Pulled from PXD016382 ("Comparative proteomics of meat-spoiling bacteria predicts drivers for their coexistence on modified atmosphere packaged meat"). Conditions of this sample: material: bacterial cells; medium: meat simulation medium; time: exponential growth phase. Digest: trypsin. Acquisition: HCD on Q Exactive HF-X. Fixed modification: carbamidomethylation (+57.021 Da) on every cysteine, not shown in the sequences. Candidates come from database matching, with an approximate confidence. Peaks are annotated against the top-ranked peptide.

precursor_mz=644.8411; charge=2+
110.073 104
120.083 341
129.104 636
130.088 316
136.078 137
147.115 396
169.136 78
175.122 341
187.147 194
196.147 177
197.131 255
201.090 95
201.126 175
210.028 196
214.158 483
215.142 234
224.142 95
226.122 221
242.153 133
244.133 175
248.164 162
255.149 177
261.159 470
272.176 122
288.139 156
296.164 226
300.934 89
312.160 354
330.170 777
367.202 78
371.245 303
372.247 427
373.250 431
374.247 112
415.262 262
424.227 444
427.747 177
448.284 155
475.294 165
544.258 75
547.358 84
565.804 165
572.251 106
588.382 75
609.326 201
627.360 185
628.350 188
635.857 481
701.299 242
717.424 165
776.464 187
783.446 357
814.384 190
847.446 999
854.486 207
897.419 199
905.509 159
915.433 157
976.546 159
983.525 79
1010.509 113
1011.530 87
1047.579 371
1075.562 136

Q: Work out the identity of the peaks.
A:
  110.073 imm(H)
  120.083 imm(F)
  129.104 y1-H2O
  130.088 y1-NH3
  147.115 y1
  244.133 y2-NH3
  261.159 y2
  288.139 b3-H2O
  374.247 y3
  427.747 y7 2+
  475.294 y4
  544.258 a5
  565.804 y9 2+
  572.251 b5
  588.382 y5
  609.326 y10 2+
  701.299 b6
  717.424 y6
  814.384 b7
  854.486 y7
  897.419 b8-H2O
  915.433 b8
  983.525 y8
  1010.509 b9-H2O

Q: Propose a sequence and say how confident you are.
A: ASFEHEITINK (99%)
Likely co-fragmented peptide: QIAAETQVSITK, 2+, precursor 644.87. Ions: b2 242.153, y2 248.164, y4 448.284, y7 776.464, y8 905.509, y9 976.546, y10 1047.579